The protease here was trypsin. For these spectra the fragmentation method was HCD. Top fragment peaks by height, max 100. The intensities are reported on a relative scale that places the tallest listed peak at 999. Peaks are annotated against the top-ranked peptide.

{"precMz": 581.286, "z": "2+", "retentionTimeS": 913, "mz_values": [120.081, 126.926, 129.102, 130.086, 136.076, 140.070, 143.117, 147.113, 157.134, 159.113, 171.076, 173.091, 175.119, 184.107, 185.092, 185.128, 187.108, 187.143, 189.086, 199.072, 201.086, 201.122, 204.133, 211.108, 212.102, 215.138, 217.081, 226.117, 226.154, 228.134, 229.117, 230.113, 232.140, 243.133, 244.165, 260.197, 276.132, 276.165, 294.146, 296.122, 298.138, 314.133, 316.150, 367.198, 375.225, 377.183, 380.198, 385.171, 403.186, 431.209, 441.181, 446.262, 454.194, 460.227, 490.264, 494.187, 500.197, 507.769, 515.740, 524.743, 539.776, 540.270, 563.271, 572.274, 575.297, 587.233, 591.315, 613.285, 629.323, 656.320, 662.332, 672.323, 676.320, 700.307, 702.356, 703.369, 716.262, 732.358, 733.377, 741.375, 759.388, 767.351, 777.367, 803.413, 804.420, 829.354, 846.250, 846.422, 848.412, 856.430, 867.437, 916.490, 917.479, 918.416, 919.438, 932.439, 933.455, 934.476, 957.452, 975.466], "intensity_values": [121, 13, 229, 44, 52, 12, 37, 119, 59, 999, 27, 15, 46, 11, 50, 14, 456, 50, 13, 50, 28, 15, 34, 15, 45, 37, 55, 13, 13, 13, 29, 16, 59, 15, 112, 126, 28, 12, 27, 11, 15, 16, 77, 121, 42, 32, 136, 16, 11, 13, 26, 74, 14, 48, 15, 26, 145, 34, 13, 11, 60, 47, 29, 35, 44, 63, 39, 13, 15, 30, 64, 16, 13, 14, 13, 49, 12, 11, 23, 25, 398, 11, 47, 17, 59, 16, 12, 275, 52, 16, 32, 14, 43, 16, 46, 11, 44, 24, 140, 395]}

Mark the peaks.
- 147.113: y1 +K
- 260.197: y2 +I
- 375.225: y3 +D
- 446.262: y4 +A
- 662.332: y6 +SE
- 759.388: y7 +P
- 380.198: y7^2+
- 846.422: y8 +S
- 975.466: y9 +E
- 187.108: b2 +SV
- 316.150: b3 +E
- 403.186: b4 +S
- 129.102: y1-H2O
- 130.086: y1-NH3
- 741.375: y7-H2O
- 957.452: y9-H2O
- 298.138: b3-H2O
- 385.171: b4-H2O
- 159.113: a2
- 173.091: internal EA-CO
- 185.092: internal SP
- 189.086: internal ES-CO
- 199.072: internal ES-H2O
- 201.086: internal EA
- 201.122: internal VE-CO
- 211.108: internal VE-H2O
- 217.081: internal ES
- 229.117: internal VE
- 296.122: internal ESP-H2O
- 314.133: internal ESP
- 500.197: internal PSEAD
- 613.285: internal PSEADI

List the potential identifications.
SVESPSEADIK [very strong, 99%]

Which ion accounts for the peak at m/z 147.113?
The ion observed at m/z 147.113 is y1. It represents the last residue (K), charge 1+.

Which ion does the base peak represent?
The peak at m/z 159.113 belongs to a2, i.e. the first 2 residues (SV), charge 1+, minus CO.